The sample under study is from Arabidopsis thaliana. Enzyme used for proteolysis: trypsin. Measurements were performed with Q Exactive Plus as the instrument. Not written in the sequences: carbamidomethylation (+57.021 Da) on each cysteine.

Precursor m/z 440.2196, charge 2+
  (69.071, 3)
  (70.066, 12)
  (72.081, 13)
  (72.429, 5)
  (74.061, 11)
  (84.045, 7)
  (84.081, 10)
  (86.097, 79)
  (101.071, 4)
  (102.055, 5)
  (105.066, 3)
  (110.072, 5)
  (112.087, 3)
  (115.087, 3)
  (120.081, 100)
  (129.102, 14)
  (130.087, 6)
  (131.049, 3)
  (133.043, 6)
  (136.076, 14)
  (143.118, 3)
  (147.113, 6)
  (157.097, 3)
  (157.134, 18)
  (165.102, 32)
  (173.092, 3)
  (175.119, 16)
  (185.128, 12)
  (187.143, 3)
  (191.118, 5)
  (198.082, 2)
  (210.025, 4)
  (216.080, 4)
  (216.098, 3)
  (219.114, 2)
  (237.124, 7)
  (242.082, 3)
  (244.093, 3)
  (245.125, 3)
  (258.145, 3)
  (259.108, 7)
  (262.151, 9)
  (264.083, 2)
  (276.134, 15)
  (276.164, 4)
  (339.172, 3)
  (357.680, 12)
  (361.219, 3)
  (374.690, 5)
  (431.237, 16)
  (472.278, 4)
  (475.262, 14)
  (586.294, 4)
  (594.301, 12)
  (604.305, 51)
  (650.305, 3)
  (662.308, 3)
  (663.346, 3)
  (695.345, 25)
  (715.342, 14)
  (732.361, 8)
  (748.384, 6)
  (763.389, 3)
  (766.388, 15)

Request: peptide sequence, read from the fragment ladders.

For precursor m/z 440.2196 and charge 2+: neutral mass 878.425 Da.

The y series is read from the C-terminus and starts from water plus a proton (19.018):
y1 175.119: +156.101 = R
y2 262.151: +87.032 = S
y3 361.219: +99.068 = V
y4 475.262: +114.043 = N
y5 604.305: +129.043 = E
y6 732.361: +128.056 = Q
From the final y ion to the whole peptide (MH+): 147.07 = F

Spectrum assigned to FQENVSR (calc. 878.425 Da).

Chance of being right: 99%
Peak assignments:
* 72.081 = V immonium
* 84.045 = E-H2O immonium
* 101.071 = Q immonium
* 102.055 = E immonium
* 112.087 = R-NH3 immonium
* 120.081 = F immonium
* 175.119 = y1
* 245.125 = y2-NH3
* 259.108 = b2-NH3
* 262.151 = y2
* 276.134 = b2
* 357.680 = y6-H2O^2
* 361.219 = y3
* 475.262 = y4
* 586.294 = y5-H2O
* 604.305 = y5
* 715.342 = y6-NH3
* 732.361 = y6
Probably co-isolated: IATYANAR/2 at m/z 440.24, with b2 185.128, y4 431.237, y5 594.301, y6 695.345, y7 766.388